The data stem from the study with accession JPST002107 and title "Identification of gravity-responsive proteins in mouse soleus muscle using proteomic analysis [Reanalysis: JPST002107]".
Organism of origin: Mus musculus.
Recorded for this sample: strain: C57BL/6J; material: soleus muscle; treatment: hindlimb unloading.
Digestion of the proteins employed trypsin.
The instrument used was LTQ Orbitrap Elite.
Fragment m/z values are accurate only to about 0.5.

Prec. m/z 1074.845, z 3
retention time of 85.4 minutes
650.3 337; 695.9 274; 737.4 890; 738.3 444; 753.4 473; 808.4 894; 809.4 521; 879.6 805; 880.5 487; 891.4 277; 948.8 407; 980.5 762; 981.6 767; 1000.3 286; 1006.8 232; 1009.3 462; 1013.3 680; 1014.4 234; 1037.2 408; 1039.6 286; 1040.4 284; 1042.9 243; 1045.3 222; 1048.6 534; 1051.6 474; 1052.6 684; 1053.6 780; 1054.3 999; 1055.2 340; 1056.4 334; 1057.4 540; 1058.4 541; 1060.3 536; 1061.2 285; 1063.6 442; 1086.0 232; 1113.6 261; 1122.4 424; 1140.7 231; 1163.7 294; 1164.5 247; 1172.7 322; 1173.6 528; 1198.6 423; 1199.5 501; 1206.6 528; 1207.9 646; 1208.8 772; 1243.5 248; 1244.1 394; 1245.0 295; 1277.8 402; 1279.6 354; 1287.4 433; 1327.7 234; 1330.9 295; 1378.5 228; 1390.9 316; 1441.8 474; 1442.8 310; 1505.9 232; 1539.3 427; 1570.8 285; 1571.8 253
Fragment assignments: y_6 = 650.3, y_7 = 737.4, y_8 = 808.4, y_9 = 879.6, y_10 = 980.5, y_11 = 1051.6, y_12 = 1198.6, y_13 = 1327.7, y_14 = 1441.8, y_15 = 1570.8, y_19^2+ = 1009.3, y_20^2+ = 1058.4, b_9 = 1206.6, b_10 = 1277.8, b_11 = 1390.9, b_11^2+ = 695.9, b_12 = 1505.9, b_12^2+ = 753.4, b_14^2+ = 891.4, b_15^2+ = 948.8, b_16^2+ = 1013.3, b_18^2+ = 1122.4, b_19^2+ = 1172.7, b_21^2+ = 1243.5, b_22^2+ = 1287.4, b_23^2+ = 1330.9, b_19-H2O^2+ = 1163.7, y_7 iso1 = 738.3, y_8 iso1 = 809.4, y_9 iso1 = 880.5, y_14 iso1 = 1442.8, y_15 iso1 = 1571.8
Candidate peptides:
1. DIK[Carbamidomethyl]EKLC[Carbamidomethyl]YVALDFENEM[Oxidation]ATAASSSSLEK - 0.20
2. DIKEK[Carbamidomethyl]LC[Carbamidomethyl]YVALDFENEM[Oxidation]ATAASSSSLEK - 0.20
3. D[Carbamidomethyl]IKEKLC[Carbamidomethyl]YVALDFENEM[Oxidation]ATAASSSSLEK - 0.15
4. DIKE[Carbamidomethyl]KLC[Carbamidomethyl]YVALDFENEM[Oxidation]ATAASSSSLEK - 0.15
These differ only in where the modification sits.